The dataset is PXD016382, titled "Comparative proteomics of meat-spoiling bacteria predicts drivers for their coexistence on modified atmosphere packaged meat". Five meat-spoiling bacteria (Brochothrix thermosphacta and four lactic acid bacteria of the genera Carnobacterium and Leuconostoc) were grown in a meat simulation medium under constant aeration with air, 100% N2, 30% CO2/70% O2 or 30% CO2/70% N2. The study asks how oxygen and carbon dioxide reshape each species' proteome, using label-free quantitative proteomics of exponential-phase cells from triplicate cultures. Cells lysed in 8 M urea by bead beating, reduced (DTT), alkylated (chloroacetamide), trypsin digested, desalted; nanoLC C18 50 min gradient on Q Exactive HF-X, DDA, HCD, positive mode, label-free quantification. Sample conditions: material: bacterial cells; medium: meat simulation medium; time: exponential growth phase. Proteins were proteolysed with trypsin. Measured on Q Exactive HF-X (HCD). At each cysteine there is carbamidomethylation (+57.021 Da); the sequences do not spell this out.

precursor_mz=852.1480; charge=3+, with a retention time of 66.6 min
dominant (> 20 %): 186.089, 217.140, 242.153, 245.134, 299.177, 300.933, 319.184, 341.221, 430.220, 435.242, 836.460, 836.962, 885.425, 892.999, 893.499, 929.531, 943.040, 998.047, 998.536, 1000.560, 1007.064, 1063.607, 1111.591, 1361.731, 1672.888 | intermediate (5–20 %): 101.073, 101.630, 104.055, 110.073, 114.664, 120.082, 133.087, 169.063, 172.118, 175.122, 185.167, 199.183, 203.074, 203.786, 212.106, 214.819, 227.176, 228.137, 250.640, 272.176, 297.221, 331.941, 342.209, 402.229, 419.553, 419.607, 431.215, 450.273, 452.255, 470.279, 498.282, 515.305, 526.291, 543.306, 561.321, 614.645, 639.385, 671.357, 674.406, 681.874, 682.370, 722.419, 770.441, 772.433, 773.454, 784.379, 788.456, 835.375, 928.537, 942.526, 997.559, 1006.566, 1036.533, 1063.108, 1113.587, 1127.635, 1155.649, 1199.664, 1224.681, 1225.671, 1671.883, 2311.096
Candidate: MLGQLQVLPNVHLILTSFDYPR - 0.99
Chemical formula: C118H188N30O31S; Calculated mass: 2553.3778 Da; Mass error: +17.4 ppm; Explained intensity: 59%; Cleavages seen: 15 of 21; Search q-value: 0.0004; Protein match: Dihydrofolate synthase/folylpolyglutamate synthase (RAK27_16295, A0AAW9K7N2); Protein positions: 354-375; Species: Carnobacterium maltaromaticum; Precursor neutral mass: 2553.422 Da; Order not shown by the fragments: M1-L2, G3-Q4, P9-V11, F18-D19
Peak identities: 175.12 y(1) | 272.18 y(2) | 435.24 y(3) | 784.38 y(6) | 885.43 y(7) | 1111.59 y(9) | 1224.68 y(10) | 1361.73 y(11) | 1671.88 y(14) | 836.46 y(14) 2+ | 893.00 y(15) 2+ | 942.53 y(16) 2+ | 1006.57 y(17) 2+ | 1063.11 y(18) 2+ | 1155.65 y(20) 2+ | 245.13 b(2) | 430.22 b(4) | 543.31 b(5) | 671.36 b(6) | 722.42 b(13) 2+ | 929.53 b(17) 2+ | 997.56 y(17)-H2O 2+ | 998.05 y(17)-NH3 2+ | 770.44 b(14)-NH3 2+ | 217.14 a(2) | 515.31 a(5) | 299.18 int(LGQ) | 341.22 int(LQV) | 561.32 int(PNVHL) | 674.41 int(PNVHLI) | 101.07 imm(Q) | 104.06 imm(M) | 110.07 imm(H) | 120.08 imm(F) | 836.96 y(14) 2+ iso1 | 893.50 y(15) 2+ iso1 | 1007.06 y(17) 2+ iso1 | 1672.89 y(14) iso1